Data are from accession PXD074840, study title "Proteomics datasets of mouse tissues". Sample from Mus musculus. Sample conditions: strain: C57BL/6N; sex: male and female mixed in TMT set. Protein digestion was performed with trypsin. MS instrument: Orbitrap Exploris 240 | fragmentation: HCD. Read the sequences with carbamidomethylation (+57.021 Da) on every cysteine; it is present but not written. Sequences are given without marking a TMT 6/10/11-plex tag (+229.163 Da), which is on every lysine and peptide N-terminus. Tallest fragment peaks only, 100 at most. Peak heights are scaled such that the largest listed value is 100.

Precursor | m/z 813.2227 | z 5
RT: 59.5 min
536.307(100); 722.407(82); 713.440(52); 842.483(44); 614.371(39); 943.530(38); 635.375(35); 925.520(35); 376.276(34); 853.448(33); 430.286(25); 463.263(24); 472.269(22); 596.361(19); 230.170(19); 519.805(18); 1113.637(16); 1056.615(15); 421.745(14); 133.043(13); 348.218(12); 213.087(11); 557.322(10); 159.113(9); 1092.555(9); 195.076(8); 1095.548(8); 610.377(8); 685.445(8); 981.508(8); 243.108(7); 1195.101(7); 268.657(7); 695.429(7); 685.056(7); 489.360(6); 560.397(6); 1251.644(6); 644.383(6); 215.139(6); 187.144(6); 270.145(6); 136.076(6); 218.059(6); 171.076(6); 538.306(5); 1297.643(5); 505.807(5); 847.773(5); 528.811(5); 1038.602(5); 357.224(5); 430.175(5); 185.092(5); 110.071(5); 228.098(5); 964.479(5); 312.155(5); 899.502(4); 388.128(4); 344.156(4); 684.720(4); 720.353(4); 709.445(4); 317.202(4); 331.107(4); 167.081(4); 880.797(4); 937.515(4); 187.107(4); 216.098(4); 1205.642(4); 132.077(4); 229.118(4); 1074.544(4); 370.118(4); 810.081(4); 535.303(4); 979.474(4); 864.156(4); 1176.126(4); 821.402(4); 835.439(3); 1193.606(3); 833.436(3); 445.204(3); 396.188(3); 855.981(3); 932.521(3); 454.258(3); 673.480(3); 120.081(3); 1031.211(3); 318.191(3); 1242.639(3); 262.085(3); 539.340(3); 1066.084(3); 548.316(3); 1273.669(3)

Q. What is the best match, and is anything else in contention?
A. SLPSVETLGCTSVICSDKTGTLTTNQMSVCK (prob. 99%)

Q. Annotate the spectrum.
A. 376.276 is y1, 536.307 is y2, 268.657 is y2^2, 635.375 is y3, 318.191 is y3^2, 722.407 is y4, 853.448 is y5, 981.508 is y6, 1095.548 is y7, 1297.643 is y9, 1195.101 is y17^2, 1251.644 is y18^2, 317.202 is b1, 430.286 is b2, 614.371 is b4, 713.440 is b5, 842.483 is b6, 943.530 is b7, 1056.615 is b8, 1113.637 is b9, 1273.669 is b10, 964.479 is y6-NH3, 1242.639 is y18-H2O^2, 596.361 is b4-H2O, 695.429 is b5-H2O, 925.520 is b7-H2O, 1038.602 is b8-H2O, 685.445 is a5, 159.113 is int(SV-CO), 167.081 is int(PS-H2O), 185.092 is int(PS), 187.107 is int(SV), 187.144 is int(TL-CO), 215.139 is int(TL), 216.098 is int(TN), 218.059 is int(GC), 229.118 is int(VE), 243.108 is int(NQ), 262.085 is int(CT), 344.156 is int(TNQ), 445.204 is int(TTNQ), 720.353 is int(CSDK), 133.043 is immonium C(cam), 230.170 is tag ion

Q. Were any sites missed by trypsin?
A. The number of missed sites is 1: after K18.

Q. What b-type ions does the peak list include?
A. b1, b2, b4, b5, b6, b7, b8, b9 and b10.

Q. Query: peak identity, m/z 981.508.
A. The signal at m/z 981.508 is annotated y6: the last 6 residues (QMSVCK), charge 1+.